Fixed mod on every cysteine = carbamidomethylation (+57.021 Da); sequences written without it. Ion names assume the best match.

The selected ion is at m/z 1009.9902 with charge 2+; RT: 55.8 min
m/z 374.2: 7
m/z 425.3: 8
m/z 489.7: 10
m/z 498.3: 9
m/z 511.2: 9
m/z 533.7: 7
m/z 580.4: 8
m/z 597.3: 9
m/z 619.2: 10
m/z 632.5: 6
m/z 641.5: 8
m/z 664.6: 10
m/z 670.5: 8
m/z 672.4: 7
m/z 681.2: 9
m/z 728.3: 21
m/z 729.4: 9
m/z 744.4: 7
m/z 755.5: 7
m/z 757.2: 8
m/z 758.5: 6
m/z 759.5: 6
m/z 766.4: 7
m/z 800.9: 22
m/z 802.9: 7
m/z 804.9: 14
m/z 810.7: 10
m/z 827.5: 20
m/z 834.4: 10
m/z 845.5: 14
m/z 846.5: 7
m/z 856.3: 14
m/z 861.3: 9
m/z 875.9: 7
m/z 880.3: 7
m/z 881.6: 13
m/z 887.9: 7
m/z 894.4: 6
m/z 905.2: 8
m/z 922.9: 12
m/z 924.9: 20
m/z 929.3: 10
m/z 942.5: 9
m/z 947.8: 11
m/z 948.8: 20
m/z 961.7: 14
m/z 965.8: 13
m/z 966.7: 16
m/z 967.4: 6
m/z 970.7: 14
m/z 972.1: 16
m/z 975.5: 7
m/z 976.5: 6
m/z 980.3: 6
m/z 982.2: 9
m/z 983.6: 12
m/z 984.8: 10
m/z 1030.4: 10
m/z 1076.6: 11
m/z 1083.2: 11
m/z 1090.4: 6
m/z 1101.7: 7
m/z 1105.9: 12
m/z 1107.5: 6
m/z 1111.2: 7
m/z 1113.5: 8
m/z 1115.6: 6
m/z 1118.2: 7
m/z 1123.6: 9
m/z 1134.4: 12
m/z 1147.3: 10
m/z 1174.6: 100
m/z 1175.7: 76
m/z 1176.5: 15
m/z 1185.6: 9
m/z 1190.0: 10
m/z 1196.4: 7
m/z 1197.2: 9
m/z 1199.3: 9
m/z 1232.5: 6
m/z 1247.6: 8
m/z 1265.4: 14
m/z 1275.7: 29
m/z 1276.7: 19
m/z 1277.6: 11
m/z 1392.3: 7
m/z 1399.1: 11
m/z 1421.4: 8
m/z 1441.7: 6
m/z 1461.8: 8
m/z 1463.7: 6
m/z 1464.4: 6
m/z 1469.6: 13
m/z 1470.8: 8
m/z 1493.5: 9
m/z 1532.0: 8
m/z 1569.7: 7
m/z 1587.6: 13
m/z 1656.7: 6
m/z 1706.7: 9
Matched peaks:
744.4,b_6
827.5,b_7-H2O
834.4,y_8
845.5,b_7
846.5,b_7 iso1
942.5,b_8
1174.6,y_11
1175.7,y_11 iso1
1185.6,b_10
1275.7,y_12
1276.7,y_12 iso1
1461.8,y_13
1569.7,b_14-H2O
1656.7,a_15
Sequences that fit: {"VLTDEWTPENGLMTPTSK": "99%"}
Modified residues: none | Molecular formula: C88H139N21O31S | Calculated mass: 2017.9667 Da | Intensity explained: 28% | Backbone bonds with an ion: 5 of 17 | From protein: Fatty acyl CoA synthetase 2 (TCDM_06206, V5BLJ2) | Residues: 659-676 | Taxon: Trypanosoma cruzi

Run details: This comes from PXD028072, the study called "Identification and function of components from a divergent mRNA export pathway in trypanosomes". Derived from Trypanosoma cruzi Dm28c. The sample: strain: Dm28c; genotype: wild type. The proteins were cleaved with trypsin. The mass spectrometer used for acquisition was LTQ Orbitrap XL ETD. Low-resolution MS/MS; allow 0.5 m/z on fragment masses.